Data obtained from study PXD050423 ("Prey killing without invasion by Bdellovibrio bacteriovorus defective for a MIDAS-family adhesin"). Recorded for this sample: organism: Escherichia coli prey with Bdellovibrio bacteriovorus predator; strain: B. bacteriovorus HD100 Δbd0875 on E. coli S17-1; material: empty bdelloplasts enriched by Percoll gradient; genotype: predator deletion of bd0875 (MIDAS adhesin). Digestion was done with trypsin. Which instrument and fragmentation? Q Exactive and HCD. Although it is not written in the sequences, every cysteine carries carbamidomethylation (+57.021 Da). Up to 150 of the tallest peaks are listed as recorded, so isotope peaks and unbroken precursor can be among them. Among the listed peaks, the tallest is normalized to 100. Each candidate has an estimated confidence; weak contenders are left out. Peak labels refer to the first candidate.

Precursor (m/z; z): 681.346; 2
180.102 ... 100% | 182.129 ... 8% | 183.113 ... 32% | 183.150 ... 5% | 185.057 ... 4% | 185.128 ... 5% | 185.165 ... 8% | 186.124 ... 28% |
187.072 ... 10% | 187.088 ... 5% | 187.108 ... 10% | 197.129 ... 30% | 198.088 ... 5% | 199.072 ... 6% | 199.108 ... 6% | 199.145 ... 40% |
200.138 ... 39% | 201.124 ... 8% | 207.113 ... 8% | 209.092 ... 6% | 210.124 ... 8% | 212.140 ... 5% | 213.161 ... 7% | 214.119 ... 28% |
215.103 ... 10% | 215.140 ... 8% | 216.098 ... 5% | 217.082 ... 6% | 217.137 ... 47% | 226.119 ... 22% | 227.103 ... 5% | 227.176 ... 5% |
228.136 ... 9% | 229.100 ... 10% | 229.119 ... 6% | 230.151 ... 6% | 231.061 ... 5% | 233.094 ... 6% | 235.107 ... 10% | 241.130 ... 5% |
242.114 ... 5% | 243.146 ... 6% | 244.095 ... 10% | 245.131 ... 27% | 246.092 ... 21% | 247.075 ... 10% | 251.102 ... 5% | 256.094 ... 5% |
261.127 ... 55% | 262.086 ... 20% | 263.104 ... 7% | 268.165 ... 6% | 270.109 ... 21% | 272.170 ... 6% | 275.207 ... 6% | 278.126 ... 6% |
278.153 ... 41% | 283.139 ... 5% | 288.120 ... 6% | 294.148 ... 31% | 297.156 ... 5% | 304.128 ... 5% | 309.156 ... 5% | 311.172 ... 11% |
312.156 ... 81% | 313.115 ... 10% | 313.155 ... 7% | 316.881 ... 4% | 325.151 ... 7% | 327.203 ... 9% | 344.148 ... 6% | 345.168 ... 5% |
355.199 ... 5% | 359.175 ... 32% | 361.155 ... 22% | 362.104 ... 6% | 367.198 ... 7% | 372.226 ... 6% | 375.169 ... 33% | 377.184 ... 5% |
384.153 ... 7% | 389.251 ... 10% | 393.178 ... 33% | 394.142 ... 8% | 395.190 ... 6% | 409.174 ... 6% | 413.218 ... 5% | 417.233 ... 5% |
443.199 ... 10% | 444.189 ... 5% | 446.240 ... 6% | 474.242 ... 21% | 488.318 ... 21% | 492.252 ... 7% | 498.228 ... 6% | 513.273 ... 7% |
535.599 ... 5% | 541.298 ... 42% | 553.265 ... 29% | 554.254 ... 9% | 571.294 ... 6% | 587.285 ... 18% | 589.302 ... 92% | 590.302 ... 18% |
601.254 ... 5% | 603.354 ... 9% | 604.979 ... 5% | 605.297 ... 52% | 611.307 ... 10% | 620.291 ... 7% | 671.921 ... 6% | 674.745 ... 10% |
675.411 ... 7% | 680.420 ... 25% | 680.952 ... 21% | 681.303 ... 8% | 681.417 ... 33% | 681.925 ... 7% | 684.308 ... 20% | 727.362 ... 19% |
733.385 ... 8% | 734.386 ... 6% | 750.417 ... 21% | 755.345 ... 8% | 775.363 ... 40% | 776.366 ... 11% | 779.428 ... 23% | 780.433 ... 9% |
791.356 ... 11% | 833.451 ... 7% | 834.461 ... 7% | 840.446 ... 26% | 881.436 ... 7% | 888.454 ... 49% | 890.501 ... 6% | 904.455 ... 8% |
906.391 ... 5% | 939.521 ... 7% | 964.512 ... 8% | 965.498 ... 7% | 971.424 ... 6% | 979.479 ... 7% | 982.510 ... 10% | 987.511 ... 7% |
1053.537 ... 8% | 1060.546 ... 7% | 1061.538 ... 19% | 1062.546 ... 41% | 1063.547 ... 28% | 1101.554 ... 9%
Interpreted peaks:
| m/z | ion |
|---|---|
| 197.129 | b2-64 |
| 261.127 | b2 |
| 278.153 | y2 |
| 311.172 | b3-64 |
| 312.156 | internal-PVD |
| 327.203 | internal-NVL |
| 361.155 | internal-M(ox)NV |
| 375.169 | b3 |
| 393.178 | y3 |
| 443.199 | internal-PVDM |
| 446.240 | a4 |
| 474.242 | b4 |
| 492.252 | y4 |
| 571.294 | y5-18 |
| 589.302 | y5 |
| 590.302 | y5 13C |
| 775.363 | y7 |
| 776.366 | y7 13C |
| 888.454 | y8 |
| 987.511 | y9 |
| 1101.554 | y10 |
Best hit: IM(ox)NVLGEPVDMK - 99%
Molecular formula: C58H100N14O19S2; Bond coverage: 8 of 11; Neutral mass: 1360.677 Da; Order taken from the database: I1-M2, G6-E7, M11-K12